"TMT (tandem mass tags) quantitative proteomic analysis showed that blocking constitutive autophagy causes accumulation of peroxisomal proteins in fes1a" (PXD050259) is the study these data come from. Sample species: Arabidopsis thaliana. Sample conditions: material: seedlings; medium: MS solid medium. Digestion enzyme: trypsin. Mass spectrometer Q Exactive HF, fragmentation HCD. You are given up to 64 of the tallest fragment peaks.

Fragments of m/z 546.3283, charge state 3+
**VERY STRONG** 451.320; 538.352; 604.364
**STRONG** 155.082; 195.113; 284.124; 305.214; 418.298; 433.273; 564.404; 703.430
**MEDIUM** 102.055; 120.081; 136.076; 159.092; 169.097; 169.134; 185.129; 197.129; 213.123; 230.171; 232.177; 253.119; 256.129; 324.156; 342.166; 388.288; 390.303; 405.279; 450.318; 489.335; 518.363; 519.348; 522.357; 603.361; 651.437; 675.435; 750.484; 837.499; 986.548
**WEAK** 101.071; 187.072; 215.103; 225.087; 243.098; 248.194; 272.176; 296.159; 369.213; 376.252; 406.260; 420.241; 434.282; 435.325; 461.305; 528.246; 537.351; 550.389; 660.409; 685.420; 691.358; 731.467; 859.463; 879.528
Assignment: [TMTpro]-IADVPGEISK[TMTpro]
Estimated confidence: confident
Runners-up: none close
Modifications: a TMTpro tag on the N-terminus and a TMTpro tag on K10 | Calculated mass: 1635.9693 Da | Matched intensity: 55% | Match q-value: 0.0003 | Precursor neutral mass: 1635.963 Da
Fragment ions: 451.320 is y1+ +K[TMTpro], 538.352 is y2+ +S, 651.437 is y3+ +I, 837.499 is y5+ +GE, 418.298 is b1+ +[TMTpro]-I, 489.335 is b2+ +A, 604.364 is b3+ +D, 703.430 is b4+ +V, 986.548 is b7+ +PGE, 685.420 is b4-H2O+, 390.303 is a1+, 675.435 is a4+, 155.082 is PG internal, 169.134 is VP-CO internal, 187.072 is AD internal, 197.129 is VP internal, 215.103 is DV internal, 284.124 is PGE internal, 102.055 is imm(E), 305.214 is cleaved tag